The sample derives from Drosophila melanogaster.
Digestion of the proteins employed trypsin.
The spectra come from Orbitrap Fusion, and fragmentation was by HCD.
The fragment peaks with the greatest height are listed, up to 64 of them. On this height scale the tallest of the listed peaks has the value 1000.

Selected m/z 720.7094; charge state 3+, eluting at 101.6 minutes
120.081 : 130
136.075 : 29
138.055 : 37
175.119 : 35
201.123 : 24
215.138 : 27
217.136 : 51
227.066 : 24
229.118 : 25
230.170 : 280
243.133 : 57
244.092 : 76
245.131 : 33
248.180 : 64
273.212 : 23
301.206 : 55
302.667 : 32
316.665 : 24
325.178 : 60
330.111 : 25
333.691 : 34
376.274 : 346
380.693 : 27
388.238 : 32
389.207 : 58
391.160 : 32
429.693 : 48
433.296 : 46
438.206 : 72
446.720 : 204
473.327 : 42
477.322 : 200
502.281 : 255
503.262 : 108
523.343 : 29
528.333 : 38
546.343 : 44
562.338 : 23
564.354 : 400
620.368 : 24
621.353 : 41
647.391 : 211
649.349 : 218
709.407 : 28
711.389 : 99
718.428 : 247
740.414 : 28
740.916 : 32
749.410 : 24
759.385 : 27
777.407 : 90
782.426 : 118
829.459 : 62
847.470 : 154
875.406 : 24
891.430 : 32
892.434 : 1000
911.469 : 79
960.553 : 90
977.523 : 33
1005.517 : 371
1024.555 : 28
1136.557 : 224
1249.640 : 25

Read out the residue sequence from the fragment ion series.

With a charge of 3+, the precursor at m/z 720.7094 amounts to 2159.106 Da as a neutral molecule.

y ions read from the C-terminal end; the starting point is water plus a proton (19.018):
y1 376.274: +357.256 = K(+229.16)
y2 477.322: +101.048 = T
y3 564.354: +87.032 = S
y4 711.389: +147.035 = M(+15.99)
y5 782.426: +71.037 = A
y6 911.469: +129.043 = E
y7 1024.555: +113.086 = L/I
Between the last y ion and the whole peptide (MH+): 1135.56 = residues not identified by this step

From a start of one proton (1.007), the b ions read from the N-terminal end:
b1 301.206: +300.199 = A with the terminal +229.16
b2 388.238: +87.032 = S
b3 502.281: +114.043 = N
b4 649.349: +147.068 = F
b5 777.407: +128.058 = Q
b6 892.434: +115.027 = D
b7 1005.517: +113.083 = L/I
b8 1136.557: +131.040 = M
b9 1249.640: +113.083 = L/I

Peptide: (tmt)-ASNFQDLMLEAM(ox)STK(tmt) | calculated mass: 2159.101 Da. The mass differences alone cannot distinguish L from I.

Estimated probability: 0.99
Assignments: 892.434 (b(6)); 564.354 (y(3)); 1005.517 (b(7)); 376.274 (y(1)); 230.170 (cleaved tag); 502.281 (b(3)); 718.428 (y(5)-CH4SO); 1136.557 (b(8)); 649.349 (b(4)); 647.391 (y(4)-CH4SO); 477.322 (y(2)); 847.470 (y(6)-CH4SO); 120.081 (imm(F)); 782.426 (y(5)); 711.389 (y(4)); 960.553 (y(7)-CH4SO); 777.407 (b(5)); 911.469 (y(6)); 244.092 (int. QD); 243.133 (int. LE); 301.206 (b(1)); 217.136 (int. LM-CO); 546.343 (y(3)-H2O); 621.353 (a(4)); 977.523 (a(7)); 245.131 (int. LM); 391.160 (int. FQD); 388.238 (b(2)); 1024.555 (y(7)); 215.138 (int. LE-CO); 1249.640 (b(9)); 229.118 (int. DL); 749.410 (a(5)); 201.123 (int. DL-CO); 875.406 (b(6)-NH3); 273.212 (a(1))